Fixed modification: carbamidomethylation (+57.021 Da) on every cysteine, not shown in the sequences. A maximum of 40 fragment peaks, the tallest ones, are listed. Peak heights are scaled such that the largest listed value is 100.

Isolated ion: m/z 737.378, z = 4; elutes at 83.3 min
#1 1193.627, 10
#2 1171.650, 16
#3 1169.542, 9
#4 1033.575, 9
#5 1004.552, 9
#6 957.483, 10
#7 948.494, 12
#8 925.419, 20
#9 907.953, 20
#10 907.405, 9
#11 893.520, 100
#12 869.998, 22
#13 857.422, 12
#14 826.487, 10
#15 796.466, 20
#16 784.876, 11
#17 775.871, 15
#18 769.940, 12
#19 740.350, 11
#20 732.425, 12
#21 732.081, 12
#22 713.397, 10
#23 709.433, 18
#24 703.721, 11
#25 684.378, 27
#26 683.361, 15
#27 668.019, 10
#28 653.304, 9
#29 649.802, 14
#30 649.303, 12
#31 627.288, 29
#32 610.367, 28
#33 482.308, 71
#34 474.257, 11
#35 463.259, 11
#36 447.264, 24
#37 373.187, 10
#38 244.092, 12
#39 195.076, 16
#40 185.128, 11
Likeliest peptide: FGGEHVPNSPFQVTALAGDQPSVQPPLR via the M+1 peak
Match probability: 90%
Not ruled out: none
Modified residues: none | Formula: C132H201N37O40 | Theoretical neutral mass: 2944.4832 Da | Cleavages seen: 11 of 27 | Measured neutral mass: 2945.483 Da (M+1 peak)
Ions assigned:
- y8, 893.520
- y4, 482.308
- b6, 627.288
- y5, 610.367
- y8(2+), 447.264
- b9, 925.419
- y7, 796.466
- y6, 709.433
- b15-18(2+), 775.871
- b12(2+) isotope, 649.802
- b12(2+), 649.303
- internal-DQ, 244.092
- internal-AL, 185.128
- b15(2+), 784.876
- b14-18(2+), 740.350
- internal-PFQ, 373.187
- y11, 1193.627
- b9-18, 907.405
- b11, 1169.542
- y9-17, 1004.552

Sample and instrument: The material is from Homo sapiens. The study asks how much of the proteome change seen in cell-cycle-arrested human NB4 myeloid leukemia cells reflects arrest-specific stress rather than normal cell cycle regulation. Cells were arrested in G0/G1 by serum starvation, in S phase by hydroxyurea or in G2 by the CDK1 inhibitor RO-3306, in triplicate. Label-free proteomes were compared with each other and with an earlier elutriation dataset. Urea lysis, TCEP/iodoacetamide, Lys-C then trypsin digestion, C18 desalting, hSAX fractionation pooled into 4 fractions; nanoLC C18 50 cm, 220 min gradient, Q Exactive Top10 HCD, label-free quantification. The sample: strain: NB4; material: cells; medium: RPMI-1640; method: label-free nanoLC-MS/MS, Q Exactive, Top10 HCD. Digestion protease: trypsin. How were the ions fragmented? By HCD.